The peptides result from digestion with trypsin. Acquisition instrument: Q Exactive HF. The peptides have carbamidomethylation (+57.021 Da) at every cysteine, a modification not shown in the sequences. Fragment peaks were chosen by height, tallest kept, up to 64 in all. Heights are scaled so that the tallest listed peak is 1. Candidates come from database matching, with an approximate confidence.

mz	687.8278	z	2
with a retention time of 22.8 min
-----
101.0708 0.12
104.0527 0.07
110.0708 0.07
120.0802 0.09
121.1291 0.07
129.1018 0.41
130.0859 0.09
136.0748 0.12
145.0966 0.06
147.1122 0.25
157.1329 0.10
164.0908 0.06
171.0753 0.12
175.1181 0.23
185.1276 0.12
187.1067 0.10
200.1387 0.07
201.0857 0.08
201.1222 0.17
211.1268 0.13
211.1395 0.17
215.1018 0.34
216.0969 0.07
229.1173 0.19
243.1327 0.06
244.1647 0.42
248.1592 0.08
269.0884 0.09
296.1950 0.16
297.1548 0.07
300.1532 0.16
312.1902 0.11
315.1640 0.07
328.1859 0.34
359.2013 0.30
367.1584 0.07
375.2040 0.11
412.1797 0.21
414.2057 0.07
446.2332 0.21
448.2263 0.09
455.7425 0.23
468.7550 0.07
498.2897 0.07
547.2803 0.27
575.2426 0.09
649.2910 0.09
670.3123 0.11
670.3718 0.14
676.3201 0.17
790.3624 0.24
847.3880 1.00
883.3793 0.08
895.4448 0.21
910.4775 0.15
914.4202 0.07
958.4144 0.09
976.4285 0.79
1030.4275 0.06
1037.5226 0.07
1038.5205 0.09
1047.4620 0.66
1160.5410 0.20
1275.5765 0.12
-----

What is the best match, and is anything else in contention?
VDLAEGNETSPSR
Estimated confidence: near certain
Other candidates: n/a

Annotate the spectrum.
- y1, 175.1181
- y3, 359.2013
- y4, 446.2332
- y5, 547.2803
- y6, 676.3201
- y7, 790.3624
- y8, 847.3880
- y9, 976.4285
- y10, 1047.4620
- y11, 1160.5410
- y12, 1275.5765
- b2, 215.1018
- b3, 328.1859
- y9-H2O, 958.4144
- y10-NH3, 1030.4275
- a2, 187.1067
- LA-CO internal, 157.1329
- LA internal, 185.1276
- AE internal, 201.0857
- DL-CO internal, 201.1222
- DL internal, 229.1173
- DLA internal, 300.1532

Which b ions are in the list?
b2 and b3.

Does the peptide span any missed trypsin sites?
No missed cleavages.